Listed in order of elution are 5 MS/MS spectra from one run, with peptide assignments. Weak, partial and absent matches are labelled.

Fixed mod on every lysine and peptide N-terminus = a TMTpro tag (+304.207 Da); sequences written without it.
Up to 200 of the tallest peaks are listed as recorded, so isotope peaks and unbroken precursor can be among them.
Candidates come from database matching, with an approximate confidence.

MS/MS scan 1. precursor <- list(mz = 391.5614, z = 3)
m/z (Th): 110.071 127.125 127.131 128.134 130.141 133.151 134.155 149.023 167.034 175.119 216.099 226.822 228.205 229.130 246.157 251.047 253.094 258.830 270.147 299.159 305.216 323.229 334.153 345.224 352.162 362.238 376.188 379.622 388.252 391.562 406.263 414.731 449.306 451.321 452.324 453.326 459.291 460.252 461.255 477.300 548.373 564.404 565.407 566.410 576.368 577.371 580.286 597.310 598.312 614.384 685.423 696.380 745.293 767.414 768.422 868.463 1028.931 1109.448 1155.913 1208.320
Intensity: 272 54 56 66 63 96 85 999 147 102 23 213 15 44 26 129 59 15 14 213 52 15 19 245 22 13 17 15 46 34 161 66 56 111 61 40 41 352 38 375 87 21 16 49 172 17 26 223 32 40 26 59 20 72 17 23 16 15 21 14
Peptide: TAVHDVAR (99%)
What each peak is: immonium H at 110.071, reporter at 127.125, reporter at 127.131, reporter at 128.134, reporter at 130.141, reporter at 133.151, reporter at 134.155, y1 at 175.119, y2-NH3 at 229.130, y2 at 246.157, internal HD at 253.094, y5^2+ at 299.159, tag ion at 305.216, y3 at 345.224, internal VHD at 352.162, precursor^3+ at 391.562, b1 at 406.263, b5^2+ at 414.731, a2 at 449.306, b2-H2O at 459.291, y4 at 460.252, y4 iso1 at 461.255, b2 at 477.300, a3 at 548.373, b3 at 576.368, b3 iso1 at 577.371, y5-NH3 at 580.286, y5 at 597.310, y5 iso1 at 598.312, y6 at 696.380, y7 at 767.414, y7 iso1 at 768.422

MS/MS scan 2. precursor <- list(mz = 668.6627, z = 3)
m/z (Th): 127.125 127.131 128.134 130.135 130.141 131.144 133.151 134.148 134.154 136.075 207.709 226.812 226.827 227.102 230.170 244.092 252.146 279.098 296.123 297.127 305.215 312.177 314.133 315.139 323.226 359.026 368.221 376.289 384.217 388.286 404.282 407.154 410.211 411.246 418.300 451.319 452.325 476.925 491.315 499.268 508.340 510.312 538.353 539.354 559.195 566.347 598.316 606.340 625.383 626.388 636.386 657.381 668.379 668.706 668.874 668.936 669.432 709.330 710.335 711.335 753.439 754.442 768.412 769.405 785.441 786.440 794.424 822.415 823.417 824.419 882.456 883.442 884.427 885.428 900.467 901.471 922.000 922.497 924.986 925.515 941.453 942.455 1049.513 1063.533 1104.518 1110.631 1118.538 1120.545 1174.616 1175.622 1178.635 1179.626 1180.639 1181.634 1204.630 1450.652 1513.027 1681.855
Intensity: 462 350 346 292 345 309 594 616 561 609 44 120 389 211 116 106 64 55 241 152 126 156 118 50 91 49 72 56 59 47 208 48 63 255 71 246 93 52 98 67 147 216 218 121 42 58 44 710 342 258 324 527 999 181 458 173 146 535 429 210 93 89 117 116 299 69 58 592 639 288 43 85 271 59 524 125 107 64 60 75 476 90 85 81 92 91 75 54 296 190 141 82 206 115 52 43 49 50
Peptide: VSDYDGYN[Deamidated]QFVVHR (98%)
What each peak is: reporter at 127.125, reporter at 127.131, reporter at 128.134, reporter at 130.135, reporter at 130.141, reporter at 131.144, reporter at 133.151, reporter at 134.148, reporter at 134.154, immonium Y at 136.075, internal N[Deamidated]Q at 244.092, internal DY at 279.098, tag ion at 305.215, y2 at 312.177, a1 at 376.289, b1 at 404.282, internal YN[Deamidated]Q at 407.154, y3 at 411.246, b2 at 491.315, y4 at 510.312, b3 at 606.340, y5 at 657.381, y6-NH3 at 768.412, b4 at 769.405, y6 at 785.441, y6 iso1 at 786.440, y7-NH3 at 883.442, b5 at 884.427, b5 iso1 at 885.428, y7 at 900.467, y7 iso1 at 901.471, b6 at 941.453, b6 iso1 at 942.455, y8 at 1063.533, b7 at 1104.518, y9 at 1120.545

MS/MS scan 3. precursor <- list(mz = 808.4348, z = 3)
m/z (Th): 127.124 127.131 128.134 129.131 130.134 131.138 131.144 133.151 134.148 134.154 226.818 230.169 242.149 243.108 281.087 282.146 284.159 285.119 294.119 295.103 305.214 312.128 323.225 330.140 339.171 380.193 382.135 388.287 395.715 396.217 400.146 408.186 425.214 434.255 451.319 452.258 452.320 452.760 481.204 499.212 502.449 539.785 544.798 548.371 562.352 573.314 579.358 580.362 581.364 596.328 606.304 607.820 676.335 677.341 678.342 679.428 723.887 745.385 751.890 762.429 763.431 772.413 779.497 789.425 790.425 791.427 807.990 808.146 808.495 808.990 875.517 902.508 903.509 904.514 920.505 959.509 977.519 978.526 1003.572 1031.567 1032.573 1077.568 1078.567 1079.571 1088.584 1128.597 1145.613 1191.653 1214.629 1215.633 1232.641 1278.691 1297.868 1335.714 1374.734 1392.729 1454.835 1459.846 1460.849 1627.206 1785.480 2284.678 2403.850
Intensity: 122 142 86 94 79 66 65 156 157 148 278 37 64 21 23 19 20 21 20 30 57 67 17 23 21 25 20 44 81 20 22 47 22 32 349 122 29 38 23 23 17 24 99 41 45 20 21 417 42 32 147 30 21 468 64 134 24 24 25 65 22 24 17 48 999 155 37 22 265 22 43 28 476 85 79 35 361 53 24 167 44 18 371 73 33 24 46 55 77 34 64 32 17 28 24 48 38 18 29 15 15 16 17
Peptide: EGDALLQGGSLTGN[Ammonia-loss]GSVEK (70%)
What each peak is: reporter at 127.124, reporter at 127.131, reporter at 128.134, reporter at 129.131, reporter at 130.134, reporter at 131.138, reporter at 131.144, reporter at 133.151, reporter at 134.148, reporter at 134.154, internal LQ at 242.149, internal QGG at 243.108, tag ion at 305.214, internal QGGS at 330.140, b1 at 434.255, y1 at 451.319, y1 iso1 at 452.320, y8^2+ at 539.785, y2-H2O at 562.352, y2 at 580.362, y2 iso1 at 581.364, y9^2+ at 596.328, b3 at 606.304, b4 at 677.341, b4 iso1 at 678.342, y3 at 679.428, y13-H2O^2+ at 751.890, a5 at 762.429, a5 iso1 at 763.431, b5-H2O at 772.413, b5 at 790.425, b5 iso1 at 791.427, a6 at 875.517, b6 at 903.509, b6 iso1 at 904.514, y6 at 920.505, y7-H2O at 959.509, y7 at 977.519, y7 iso1 at 978.526, a7 at 1003.572, b7 at 1031.567, b7 iso1 at 1032.573, y8 at 1078.567, y8 iso1 at 1079.571, b8 at 1088.584, b9 at 1145.613, y9 at 1191.653, b10-H2O at 1214.629, b10-H2O iso1 at 1215.633, b10 at 1232.641, y10 at 1278.691, y11 at 1335.714, y12 at 1392.729

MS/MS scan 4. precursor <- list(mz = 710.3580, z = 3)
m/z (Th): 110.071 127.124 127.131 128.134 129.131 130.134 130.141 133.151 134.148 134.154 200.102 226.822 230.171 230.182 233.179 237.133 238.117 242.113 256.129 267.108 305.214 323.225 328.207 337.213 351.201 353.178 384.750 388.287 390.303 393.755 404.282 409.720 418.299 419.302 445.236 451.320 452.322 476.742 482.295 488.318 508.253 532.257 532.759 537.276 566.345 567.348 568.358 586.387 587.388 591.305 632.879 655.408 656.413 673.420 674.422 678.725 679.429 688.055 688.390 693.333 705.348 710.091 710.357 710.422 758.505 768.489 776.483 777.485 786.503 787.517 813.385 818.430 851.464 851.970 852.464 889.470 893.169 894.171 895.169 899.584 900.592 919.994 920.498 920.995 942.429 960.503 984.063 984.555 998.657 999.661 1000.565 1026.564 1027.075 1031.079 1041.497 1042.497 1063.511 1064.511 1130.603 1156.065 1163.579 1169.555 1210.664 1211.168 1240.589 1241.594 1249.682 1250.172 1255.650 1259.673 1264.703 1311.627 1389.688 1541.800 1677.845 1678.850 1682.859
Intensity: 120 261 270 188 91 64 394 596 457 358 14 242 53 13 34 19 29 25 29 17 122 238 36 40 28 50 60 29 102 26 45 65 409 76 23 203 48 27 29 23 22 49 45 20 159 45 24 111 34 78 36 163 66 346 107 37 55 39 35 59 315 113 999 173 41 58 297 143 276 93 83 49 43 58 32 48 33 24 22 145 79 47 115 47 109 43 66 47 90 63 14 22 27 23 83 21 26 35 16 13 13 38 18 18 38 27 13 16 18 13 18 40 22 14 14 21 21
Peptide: N[Deamidated]GNNLAAQVEFETFNR (75%); or NGN[Deamidated]NLAAQVEFETFNR (25%)
Too few site-determining ions to place the modification firmly.
What each peak is for the leading candidate: reporter at 127.124, reporter at 127.131, reporter at 128.134, reporter at 129.131, reporter at 130.134, reporter at 130.141, reporter at 133.151, reporter at 134.148, reporter at 134.154, tag ion at 305.214, y4 at 537.276, b3 at 591.305, b4 at 705.348, precursor^3+ at 710.357, y6 at 813.385, b5 at 818.430, b6 at 889.470, y7 at 942.429, b7 at 960.503, y8 at 1041.497, y8 iso1 at 1042.497, y9 at 1169.555, y10 at 1240.589, y10 iso1 at 1241.594, y11 at 1311.627

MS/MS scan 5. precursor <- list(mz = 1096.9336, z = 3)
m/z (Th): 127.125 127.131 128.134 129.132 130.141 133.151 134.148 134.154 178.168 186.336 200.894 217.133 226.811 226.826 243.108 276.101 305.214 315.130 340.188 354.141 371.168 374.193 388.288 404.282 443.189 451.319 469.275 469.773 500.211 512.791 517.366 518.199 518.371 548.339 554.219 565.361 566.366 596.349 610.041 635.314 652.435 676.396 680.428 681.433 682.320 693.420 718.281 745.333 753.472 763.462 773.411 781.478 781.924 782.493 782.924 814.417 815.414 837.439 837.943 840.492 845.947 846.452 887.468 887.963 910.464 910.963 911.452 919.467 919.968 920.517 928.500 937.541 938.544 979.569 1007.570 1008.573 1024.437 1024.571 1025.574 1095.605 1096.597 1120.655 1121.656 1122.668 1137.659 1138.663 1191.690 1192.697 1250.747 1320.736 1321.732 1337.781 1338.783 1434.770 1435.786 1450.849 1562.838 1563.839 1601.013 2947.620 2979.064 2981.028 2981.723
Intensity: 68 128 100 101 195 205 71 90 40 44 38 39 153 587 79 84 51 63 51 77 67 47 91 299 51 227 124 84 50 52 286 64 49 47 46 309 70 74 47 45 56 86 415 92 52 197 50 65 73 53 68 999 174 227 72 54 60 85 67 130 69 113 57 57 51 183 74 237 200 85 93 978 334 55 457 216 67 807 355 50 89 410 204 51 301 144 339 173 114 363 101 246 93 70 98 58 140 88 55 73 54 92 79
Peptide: VLYTPEIAENQQM[Oxidation]ISLLSPFQNK selected as M+1 (99%)
What each peak is: reporter at 127.125, reporter at 127.131, reporter at 128.134, reporter at 129.132, reporter at 130.141, reporter at 133.151, reporter at 134.148, reporter at 134.154, internal NQ at 243.108, internal QM[Oxidation] at 276.101, tag ion at 305.214, internal AEN at 315.130, internal PEI at 340.188, internal NQQ at 371.168, b1 at 404.282, internal AENQ at 443.189, y1 at 451.319, y5^2+ at 469.275, y5^2+ iso1 at 469.773, internal ENQQ at 500.211, y6^2+ at 512.791, b2 at 517.366, internal NQQM[Oxidation] at 518.199, b2 iso1 at 518.371, y2-NH3 at 548.339, y2 at 565.361, y2 iso1 at 566.366, a3 at 652.435, y3-NH3 at 676.396, b3 at 680.428, b3 iso1 at 681.433, y3 at 693.420, b4-H2O at 763.462, b4 at 781.478, y4 at 840.492, y5-NH3 at 920.517, y5 at 937.541, y5 iso1 at 938.544, b6 at 1007.570, b6 iso1 at 1008.573, y6 at 1024.571, y6 iso1 at 1025.574, precursor^3+ at 1096.597, b7 at 1120.655, b7 iso1 at 1121.656, b7 iso2 at 1122.668, y7 at 1137.659, y7 iso1 at 1138.663, b8 at 1191.690, b8 iso1 at 1192.697, y8 at 1250.747, b9 at 1320.736, b9 iso1 at 1321.732, y9 at 1337.781, y9 iso1 at 1338.783, b10 at 1434.770, y10 at 1450.849, b11 at 1562.838, b11 iso1 at 1563.839

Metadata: Protease: trypsin. Instrument used: Orbitrap Fusion Lumos.